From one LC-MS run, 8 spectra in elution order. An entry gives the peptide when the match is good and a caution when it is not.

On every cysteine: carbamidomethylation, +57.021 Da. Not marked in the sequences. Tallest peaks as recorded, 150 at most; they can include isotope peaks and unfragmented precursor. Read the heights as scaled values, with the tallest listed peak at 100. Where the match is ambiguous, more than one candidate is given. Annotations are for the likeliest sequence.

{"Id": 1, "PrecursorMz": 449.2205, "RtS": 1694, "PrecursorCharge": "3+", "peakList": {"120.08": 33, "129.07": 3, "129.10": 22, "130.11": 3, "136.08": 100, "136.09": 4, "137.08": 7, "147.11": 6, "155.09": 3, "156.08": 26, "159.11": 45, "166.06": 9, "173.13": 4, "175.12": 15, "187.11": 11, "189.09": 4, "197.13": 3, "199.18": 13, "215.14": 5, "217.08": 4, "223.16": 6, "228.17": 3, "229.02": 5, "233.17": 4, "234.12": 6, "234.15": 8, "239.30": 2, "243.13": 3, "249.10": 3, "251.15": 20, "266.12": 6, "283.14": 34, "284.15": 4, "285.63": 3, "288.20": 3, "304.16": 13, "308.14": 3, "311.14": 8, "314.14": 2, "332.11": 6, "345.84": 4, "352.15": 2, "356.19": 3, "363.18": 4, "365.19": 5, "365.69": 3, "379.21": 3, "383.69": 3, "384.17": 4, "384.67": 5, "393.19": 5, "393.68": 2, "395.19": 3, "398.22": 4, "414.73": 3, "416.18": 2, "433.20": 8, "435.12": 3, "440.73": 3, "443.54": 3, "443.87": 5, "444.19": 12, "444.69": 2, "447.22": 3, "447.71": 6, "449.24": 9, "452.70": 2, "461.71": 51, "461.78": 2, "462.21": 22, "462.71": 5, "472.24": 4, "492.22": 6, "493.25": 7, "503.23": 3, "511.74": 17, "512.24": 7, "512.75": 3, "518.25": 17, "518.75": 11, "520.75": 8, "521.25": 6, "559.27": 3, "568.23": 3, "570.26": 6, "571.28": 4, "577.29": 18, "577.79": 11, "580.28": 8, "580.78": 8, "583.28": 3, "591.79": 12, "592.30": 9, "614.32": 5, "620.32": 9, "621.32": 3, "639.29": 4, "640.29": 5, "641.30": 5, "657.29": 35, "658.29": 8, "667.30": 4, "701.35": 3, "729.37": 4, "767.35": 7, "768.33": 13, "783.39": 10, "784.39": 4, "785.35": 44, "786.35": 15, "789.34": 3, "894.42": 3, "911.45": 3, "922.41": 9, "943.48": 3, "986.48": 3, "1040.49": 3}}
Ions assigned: a2 = 159.11, y1 = 156.08, y2-H2O = 251.15, b2 = 187.11, y10++ = 580.28, y10++ isotope = 580.78, y4 = 493.25, y6++ = 365.19, y10-H2O++ = 571.28, y8++ = 472.24, y6 = 729.37, p-NH3+++ = 443.54, y8 = 943.48, y7++ = 414.73, y3 = 356.19
Top hit: SVSEDVHVHSLH
Confidence: 0.75
Other contenders: none in contention

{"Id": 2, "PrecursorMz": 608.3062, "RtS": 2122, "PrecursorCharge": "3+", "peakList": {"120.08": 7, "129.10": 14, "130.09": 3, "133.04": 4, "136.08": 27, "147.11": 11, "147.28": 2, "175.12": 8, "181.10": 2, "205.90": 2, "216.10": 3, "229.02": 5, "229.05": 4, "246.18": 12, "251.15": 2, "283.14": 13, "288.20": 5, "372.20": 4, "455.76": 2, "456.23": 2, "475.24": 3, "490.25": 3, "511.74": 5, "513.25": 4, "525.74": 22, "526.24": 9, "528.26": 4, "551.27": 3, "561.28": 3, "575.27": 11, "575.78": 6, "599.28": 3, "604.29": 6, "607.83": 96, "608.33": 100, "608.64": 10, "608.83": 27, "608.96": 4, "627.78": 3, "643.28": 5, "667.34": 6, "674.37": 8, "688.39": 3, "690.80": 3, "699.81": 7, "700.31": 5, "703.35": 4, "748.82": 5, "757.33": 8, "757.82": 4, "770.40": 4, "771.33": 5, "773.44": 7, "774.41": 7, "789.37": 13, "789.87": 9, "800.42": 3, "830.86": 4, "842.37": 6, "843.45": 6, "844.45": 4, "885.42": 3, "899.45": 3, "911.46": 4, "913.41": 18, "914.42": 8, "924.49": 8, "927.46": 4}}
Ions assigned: b10++ = 525.74, b9 = 913.41, y1-H2O = 129.10, b15++ = 789.37, y2 = 246.18, y1 = 147.11, b11++ = 575.27, b15++ isotope = 789.87, b10++ isotope = 526.24, y6 = 674.37, y7 = 773.44, b11++ isotope = 575.78, b13++ = 667.34, b8 = 842.37, b7 = 771.33, b5 = 643.28, y14-H2O++ = 703.35, b4 = 528.26, a3 = 372.20, y1-NH3 = 130.09, y5 = 561.28, a9 = 885.42, y4 = 490.25, y8++ = 455.76
Top hit: RNEQN[Deamidated]GAAAHVIAEDVK
Confidence: 0.95
Other contenders: none in contention
Calculated monoisotopic mass: 1821.8969 Da; Residues whose order the peaks leave open: R1-Q4, G6-A7, E14-D15

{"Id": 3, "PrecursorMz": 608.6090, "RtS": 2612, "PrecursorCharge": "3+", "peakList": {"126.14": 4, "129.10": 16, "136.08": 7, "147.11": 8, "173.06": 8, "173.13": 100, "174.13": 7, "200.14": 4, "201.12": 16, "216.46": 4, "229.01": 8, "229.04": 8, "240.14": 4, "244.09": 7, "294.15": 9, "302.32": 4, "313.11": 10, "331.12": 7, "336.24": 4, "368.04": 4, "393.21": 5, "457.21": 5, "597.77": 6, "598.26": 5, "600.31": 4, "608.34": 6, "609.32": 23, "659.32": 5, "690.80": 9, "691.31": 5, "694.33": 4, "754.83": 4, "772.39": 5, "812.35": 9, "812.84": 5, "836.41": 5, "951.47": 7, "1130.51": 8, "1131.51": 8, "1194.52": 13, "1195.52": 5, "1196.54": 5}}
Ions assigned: a2 = 173.13, y1-H2O = 129.10, b2 = 201.12, y9 = 1194.52, y14++ = 812.35, y2 = 294.15, y11++ = 690.80, internal DG = 173.06, y1 = 147.11, y9-CH4SO isotope = 1131.51, y9-CH4SO = 1130.51, immonium Y = 136.08, internal EN = 244.09, a2 isotope = 174.13, internal DGAS = 331.12, y9++ = 597.77, y3 = 457.21, y9 isotope = 1195.52, y11++ isotope = 691.31, y6 = 836.41, y3-CH4SO = 393.21, y13++ = 754.83
Top hit: SLDGASVN[Deamidated]ENHEIYM[Oxidation]K
Confidence: 0.55
Other contenders: SLDGASVNEN[Deamidated]HEIYM[Oxidation]K (prob. 0.40)
Positional isomers that this scan does not fully resolve.

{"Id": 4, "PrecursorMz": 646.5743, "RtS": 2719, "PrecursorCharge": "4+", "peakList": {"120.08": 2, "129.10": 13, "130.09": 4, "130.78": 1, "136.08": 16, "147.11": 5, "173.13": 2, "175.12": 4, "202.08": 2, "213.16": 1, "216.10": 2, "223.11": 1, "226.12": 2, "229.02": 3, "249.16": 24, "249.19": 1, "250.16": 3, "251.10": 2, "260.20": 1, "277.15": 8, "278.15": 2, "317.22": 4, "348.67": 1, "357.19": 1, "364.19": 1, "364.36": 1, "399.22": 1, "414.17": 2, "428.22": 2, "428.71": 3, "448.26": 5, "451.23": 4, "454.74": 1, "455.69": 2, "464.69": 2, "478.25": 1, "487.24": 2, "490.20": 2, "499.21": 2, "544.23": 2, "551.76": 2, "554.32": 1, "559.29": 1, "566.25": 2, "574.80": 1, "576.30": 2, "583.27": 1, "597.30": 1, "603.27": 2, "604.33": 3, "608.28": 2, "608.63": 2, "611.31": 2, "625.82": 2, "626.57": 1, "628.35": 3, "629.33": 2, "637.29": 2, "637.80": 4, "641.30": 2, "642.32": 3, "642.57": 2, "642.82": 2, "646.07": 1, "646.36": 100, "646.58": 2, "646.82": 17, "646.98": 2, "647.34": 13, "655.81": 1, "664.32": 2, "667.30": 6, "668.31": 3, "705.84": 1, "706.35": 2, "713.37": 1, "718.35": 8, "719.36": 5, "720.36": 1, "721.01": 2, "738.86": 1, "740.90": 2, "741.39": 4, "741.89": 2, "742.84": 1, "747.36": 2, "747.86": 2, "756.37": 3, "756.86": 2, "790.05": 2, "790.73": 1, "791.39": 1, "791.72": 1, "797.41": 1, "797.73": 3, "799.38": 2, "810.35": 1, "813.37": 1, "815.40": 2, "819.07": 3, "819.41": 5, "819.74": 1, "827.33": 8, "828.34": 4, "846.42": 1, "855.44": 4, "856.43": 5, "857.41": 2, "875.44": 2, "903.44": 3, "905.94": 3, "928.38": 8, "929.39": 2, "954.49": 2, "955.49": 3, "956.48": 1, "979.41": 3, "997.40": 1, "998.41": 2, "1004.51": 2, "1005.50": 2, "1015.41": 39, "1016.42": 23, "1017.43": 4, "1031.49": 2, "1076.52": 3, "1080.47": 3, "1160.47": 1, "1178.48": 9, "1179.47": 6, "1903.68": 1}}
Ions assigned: y1-H2O = 129.10, y1 = 147.11, y1-NH3 = 130.09, y3 = 317.22, y8 = 855.44, b14-H2O++ = 756.37, y12++ = 628.35, y6 = 604.33, y9 isotope = 955.49, b10++ = 551.76, b12++ = 664.32, y8++ = 428.22, y9 = 954.49, y14++ = 740.90, b14-H2O++ isotope = 756.86, b13-NH3++ = 706.35, b6 = 576.30, b9++ = 487.24, b7 = 713.37, b12-NH3++ = 655.81, b13-H2O++ = 705.84, b7++ = 357.19, y2 = 260.20, b7-NH3++ = 348.67, b9-H2O++ = 478.25
Top hit: KSSSSVHLM[Oxidation]EPQTTVVHNATDGIK with an M+1 precursor
Confidence: 0.35
Other contenders: KSSSSVHLM[Oxidation]EPQTTVVHN[Deamidated]ATDGIK (prob. 0.25); KSSSSVHLM[Oxidation]EPQ[Deamidated]TTVVHNATDGIK (prob. 0.15)

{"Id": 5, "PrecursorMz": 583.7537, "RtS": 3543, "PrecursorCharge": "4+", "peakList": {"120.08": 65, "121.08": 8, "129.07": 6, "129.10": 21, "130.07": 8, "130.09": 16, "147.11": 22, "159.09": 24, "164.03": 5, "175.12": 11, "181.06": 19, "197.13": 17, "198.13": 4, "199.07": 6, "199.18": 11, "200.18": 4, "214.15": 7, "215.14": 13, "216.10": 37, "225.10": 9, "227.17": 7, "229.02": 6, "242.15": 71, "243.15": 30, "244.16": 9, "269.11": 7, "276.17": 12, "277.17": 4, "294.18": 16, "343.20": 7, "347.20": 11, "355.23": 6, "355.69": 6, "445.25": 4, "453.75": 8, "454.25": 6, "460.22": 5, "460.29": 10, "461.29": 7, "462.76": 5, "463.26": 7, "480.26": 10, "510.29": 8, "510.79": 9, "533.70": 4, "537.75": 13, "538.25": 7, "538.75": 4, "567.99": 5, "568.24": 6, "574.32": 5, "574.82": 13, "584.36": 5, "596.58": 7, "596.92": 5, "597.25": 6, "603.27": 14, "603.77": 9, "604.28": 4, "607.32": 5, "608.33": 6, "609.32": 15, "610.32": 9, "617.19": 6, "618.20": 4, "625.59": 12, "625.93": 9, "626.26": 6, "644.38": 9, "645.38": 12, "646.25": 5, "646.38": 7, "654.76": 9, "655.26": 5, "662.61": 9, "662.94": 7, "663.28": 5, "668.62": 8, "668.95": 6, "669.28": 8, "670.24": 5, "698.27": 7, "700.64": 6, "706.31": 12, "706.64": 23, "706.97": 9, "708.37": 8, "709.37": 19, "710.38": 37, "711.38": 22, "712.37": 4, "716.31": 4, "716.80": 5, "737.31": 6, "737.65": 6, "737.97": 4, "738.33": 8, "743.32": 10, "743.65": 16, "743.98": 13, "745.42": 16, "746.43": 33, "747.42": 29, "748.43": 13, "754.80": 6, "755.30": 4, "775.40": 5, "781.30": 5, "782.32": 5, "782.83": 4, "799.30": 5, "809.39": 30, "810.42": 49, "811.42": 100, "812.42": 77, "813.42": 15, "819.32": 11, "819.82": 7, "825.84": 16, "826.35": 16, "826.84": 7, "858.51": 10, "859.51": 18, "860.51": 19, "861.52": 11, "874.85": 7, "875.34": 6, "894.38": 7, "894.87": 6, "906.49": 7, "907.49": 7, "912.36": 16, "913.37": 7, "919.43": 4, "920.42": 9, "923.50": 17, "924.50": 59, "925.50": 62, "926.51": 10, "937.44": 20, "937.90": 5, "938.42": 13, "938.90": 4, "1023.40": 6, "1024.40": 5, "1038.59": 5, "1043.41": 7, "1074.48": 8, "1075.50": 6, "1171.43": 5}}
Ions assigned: immonium F = 120.08, b2 = 216.10, y6 = 809.39, immonium W = 159.09, y17+++ isotope = 706.64, y1 = 147.11, y1-H2O = 129.10, y7 = 937.44, y13++ = 825.84, y1-NH3 = 130.09, y13++ isotope = 826.35, y2 = 294.18, y9++ = 603.27, y8++ = 537.75, y15+++ = 625.59, y17+++ = 706.31, y3 = 480.26, y7-NH3 = 920.42, y15+++ isotope = 625.93, y16+++ = 668.62, immonium F isotope = 121.08, y5 = 738.33, y8 = 1074.48, y14+++ = 596.58, y13++ 2nd isotope = 826.84, y8++ isotope = 538.25, y14++ = 894.38, b2-NH3 = 199.07, y14+++ 2nd isotope = 597.25, y15+++ 2nd isotope = 626.26, y14+++ isotope = 596.92, y15++ = 937.90, y12++ = 782.32, y7-H2O++ = 460.22, y11-NH3++ = 716.31, y7-H2O = 919.43, y8++ 2nd isotope = 538.75
Top hit: SQLESHSDQN[Deamidated]MHQAEEWFK
Confidence: 0.80
Other contenders: SQLESHSDQ[Deamidated]NMHQAEEWFK (prob. 0.15)
Positional isomers that this scan does not fully resolve.

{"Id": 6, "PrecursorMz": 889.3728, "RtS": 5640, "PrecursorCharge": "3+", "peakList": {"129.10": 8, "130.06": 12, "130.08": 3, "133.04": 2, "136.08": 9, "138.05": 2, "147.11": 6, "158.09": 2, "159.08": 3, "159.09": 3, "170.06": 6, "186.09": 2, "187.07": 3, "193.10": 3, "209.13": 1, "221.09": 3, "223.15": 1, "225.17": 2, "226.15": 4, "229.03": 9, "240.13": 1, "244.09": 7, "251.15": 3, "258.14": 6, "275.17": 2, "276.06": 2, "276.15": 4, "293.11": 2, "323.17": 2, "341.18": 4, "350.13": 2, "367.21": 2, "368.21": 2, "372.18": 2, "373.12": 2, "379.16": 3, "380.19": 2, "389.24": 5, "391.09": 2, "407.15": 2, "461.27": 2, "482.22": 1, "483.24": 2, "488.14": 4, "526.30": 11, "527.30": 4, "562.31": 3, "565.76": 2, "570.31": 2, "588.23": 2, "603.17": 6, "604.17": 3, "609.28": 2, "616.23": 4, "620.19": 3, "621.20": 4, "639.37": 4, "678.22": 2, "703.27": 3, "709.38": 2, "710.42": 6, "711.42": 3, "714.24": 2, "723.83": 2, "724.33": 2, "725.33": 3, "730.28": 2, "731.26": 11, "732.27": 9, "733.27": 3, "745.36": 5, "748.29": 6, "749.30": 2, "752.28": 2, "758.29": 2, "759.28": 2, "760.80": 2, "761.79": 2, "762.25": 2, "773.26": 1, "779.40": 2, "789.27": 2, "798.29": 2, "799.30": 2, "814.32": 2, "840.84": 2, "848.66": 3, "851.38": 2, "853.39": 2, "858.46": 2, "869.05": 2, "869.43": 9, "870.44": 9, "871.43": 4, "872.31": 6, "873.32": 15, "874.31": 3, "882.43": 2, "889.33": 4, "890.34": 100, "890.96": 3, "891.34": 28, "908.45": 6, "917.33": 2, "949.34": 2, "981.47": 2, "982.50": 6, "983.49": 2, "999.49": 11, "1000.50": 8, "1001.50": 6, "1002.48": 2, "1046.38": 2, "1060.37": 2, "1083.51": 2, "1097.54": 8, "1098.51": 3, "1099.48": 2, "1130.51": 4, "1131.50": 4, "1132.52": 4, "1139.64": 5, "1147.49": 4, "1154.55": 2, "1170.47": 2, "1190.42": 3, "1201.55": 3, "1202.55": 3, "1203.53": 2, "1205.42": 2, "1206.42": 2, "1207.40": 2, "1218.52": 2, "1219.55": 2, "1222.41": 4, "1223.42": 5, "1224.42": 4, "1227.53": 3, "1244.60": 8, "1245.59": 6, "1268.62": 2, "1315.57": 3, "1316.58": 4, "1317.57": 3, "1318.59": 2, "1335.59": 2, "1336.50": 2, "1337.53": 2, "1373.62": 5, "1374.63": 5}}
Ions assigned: none made
Top hit: not identified

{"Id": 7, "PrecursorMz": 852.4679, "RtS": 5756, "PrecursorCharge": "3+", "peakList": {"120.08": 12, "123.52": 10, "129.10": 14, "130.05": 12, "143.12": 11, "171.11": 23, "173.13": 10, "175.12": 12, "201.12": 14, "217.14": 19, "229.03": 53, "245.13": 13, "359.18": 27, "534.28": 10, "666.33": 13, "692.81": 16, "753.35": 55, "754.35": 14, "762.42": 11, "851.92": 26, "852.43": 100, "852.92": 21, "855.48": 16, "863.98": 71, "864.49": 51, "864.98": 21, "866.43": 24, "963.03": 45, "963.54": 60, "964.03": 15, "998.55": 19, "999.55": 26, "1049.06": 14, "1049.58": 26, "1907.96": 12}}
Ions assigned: y15++ = 863.98, y17++ isotope = 963.54, y15++ isotope = 864.49, y17++ = 963.03, b3 = 359.18, y18++ = 998.55, a2 = 217.14, y15-NH3++ = 855.48, y17++ 2nd isotope = 964.03, y19++ = 1049.06, b2 = 245.13, immonium F = 120.08, y1 = 175.12
Top hit: MLNVTAPTPQQLQAFKNEVGVLR with an M+1 precursor
Confidence: 0.90
Other contenders: none in contention
Calculated monoisotopic mass: 2553.3737 Da; Residues whose order the peaks leave open: M1-L2, P7-T8, P9-L22

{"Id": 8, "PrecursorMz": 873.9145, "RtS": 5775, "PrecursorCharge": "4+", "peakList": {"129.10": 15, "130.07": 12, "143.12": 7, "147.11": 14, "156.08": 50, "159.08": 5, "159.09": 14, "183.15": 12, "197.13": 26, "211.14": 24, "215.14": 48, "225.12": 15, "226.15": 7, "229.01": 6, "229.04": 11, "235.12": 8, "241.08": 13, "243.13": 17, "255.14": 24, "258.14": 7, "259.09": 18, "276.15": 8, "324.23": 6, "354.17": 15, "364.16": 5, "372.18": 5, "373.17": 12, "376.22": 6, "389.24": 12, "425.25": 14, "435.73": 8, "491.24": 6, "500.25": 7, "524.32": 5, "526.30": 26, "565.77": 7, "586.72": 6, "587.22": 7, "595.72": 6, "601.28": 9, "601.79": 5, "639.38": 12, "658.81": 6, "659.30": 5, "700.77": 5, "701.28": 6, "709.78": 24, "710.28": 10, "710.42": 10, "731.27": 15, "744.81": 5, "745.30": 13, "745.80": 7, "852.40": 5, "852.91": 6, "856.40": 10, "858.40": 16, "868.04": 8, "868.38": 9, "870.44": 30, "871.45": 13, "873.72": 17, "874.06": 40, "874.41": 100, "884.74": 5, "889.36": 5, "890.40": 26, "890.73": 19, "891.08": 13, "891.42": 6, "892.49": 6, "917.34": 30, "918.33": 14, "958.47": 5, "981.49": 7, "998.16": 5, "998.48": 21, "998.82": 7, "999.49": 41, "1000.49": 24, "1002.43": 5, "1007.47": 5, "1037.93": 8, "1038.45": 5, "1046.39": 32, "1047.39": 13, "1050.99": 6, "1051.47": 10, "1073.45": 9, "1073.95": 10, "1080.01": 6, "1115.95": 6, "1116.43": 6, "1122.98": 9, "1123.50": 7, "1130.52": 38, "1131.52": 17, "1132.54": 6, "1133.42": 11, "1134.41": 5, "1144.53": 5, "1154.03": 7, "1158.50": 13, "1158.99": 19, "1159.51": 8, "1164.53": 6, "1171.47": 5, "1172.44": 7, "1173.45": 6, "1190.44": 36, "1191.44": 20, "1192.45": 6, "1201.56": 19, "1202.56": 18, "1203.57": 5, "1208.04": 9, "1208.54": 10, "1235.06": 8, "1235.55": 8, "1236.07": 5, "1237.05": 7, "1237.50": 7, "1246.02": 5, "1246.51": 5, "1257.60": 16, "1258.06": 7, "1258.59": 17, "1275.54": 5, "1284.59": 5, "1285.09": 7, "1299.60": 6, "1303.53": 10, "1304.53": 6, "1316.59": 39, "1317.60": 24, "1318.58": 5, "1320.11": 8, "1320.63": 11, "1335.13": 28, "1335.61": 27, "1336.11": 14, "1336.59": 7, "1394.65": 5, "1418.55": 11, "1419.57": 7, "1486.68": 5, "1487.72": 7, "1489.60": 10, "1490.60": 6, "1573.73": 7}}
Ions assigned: y1 = 156.08, a2 = 215.14, y23++ = 1335.13, y23+++ = 890.40, y2 = 255.14, y18++ = 998.48, y23+++ isotope = 890.73, b2 = 243.13, y12 = 1257.60, b2-H2O = 225.12, b3-H2O = 354.17, y4 = 425.25, y26-H2O++ = 1487.72, internal PLI = 324.23, y9 = 892.49, y19++ = 1080.01, y5 = 524.32, b3 = 372.18, internal PHE = 364.16, y13 = 1394.65, y20-H2O++ = 1144.53, y26+++ = 998.16
Top hit: ELEEPLIPHEFYEQCIAHYDSPEAAVAVVH
Confidence: 0.90
Other contenders: IFLQDIKKPDCDDWESGLNAM[Oxidation]ECALHLEK with an M+1 precursor (prob. 0.05)
Different peptides fit this precursor.
Calculated monoisotopic mass: 3491.6344 Da; Termini: one end was not made by the enzyme; Residues whose order the peaks leave open: E1-L2, P5-I7, P8-F11, E13-A17, Y19-S21, P22-A25, A27-V28

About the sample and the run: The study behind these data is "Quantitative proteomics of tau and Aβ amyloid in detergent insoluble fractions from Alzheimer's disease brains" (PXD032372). Sample origin: Homo sapiens. Sample conditions: material: frontal cortex; clinical group: Alzheimer's disease. Digest: trypsin. Instrument: Orbitrap Eclipse, HCD.